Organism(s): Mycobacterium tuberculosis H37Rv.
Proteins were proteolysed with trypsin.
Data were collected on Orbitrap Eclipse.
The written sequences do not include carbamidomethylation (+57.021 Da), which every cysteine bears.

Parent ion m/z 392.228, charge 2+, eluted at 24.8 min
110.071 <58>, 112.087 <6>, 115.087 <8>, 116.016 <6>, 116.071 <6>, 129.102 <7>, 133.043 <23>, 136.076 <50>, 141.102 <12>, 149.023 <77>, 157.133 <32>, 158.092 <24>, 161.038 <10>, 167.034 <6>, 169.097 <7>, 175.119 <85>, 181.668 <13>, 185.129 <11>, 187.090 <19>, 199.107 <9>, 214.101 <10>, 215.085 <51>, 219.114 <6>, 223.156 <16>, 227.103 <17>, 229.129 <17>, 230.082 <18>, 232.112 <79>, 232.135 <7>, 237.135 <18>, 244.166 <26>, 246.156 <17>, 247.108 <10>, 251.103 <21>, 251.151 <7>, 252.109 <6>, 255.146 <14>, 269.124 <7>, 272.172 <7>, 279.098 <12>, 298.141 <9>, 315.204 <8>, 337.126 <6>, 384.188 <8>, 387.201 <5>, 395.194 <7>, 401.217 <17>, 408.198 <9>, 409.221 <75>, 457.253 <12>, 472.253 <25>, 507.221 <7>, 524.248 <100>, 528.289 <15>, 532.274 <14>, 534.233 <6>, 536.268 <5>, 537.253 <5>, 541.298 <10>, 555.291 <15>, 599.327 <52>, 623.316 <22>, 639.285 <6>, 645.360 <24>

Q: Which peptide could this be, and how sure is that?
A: ALAAGQPR
How sure: 99%
Other contenders: none in contention

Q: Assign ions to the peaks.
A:
| m/z | ion |
|---|---|
| 175.119 | y1 +R |
| 272.172 | y2 +P |
| 457.253 | y4 +GQ |
| 229.129 | y4^2+ |
| 528.289 | y5 +A |
| 599.327 | y6 +A |
| 185.129 | b2 +AL |
| 158.092 | y1-17 |
| 255.146 | y2-17 |
| 157.133 | a2 |
| 112.087 | R-17 immonium |

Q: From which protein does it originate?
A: Phenolphthiocerol/phthiocerol polyketide synthase subunit D (ppsD, P9WQE3), residues 543 to 550.

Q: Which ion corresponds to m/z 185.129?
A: For m/z 185.129, the assignment is b2: the first 2 residues (AL), charge 1+.

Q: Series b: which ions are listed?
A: b2.

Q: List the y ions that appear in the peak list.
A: y1, y2, y4, y5 and y6.